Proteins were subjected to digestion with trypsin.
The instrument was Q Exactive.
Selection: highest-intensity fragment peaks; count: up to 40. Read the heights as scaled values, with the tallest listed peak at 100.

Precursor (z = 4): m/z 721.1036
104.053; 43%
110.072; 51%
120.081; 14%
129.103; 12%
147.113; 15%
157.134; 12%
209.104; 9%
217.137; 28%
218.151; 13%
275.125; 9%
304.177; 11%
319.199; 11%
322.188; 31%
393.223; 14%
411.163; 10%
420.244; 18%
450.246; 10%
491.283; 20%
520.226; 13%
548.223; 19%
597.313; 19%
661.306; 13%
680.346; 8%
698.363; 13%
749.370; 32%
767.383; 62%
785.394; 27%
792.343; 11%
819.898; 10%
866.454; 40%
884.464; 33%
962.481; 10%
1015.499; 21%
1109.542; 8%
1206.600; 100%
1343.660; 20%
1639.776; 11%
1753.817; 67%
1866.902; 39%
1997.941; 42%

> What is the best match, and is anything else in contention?
1) AIHAGFTSVMIDASHHPFEENVATTAK, confident

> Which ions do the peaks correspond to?
M immonium 104.053
H immonium 110.072
F immonium 120.081
y(1)-H2O 129.103
y(1) 147.113
a(2) 157.134
internal-HA 209.104
y(2) 218.151
internal-HH 275.125
b(3)-H2O 304.177
y(3) 319.199
b(3) 322.188
b(4) 393.223
internal-DASH 411.163
y(4) 420.244
b(5) 450.246
y(5) 491.283
b(6) 597.313
b(7)-H2O 680.346
b(7) 698.363
b(8)-H2O 767.383
b(8) 785.394
y(15)^2 819.898
b(9)-H2O 866.454
b(9) 884.464
y(9) 962.481
b(10) 1015.499
y(10) 1109.542
y(11) 1206.600
y(12) 1343.660
y(16) 1753.817
y(17) 1866.902
y(18) 1997.941

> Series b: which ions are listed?
b3, b4, b5, b6, b7, b8, b9 and b10.

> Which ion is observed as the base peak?
m/z 1206.600 is identified as y(11), representing the last 11 residues (PFEENVATTAK), charge 1+.

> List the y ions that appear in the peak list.
y1, y2, y3, y4, y5, y9, y10, y11, y12, y15, y16, y17 and y18.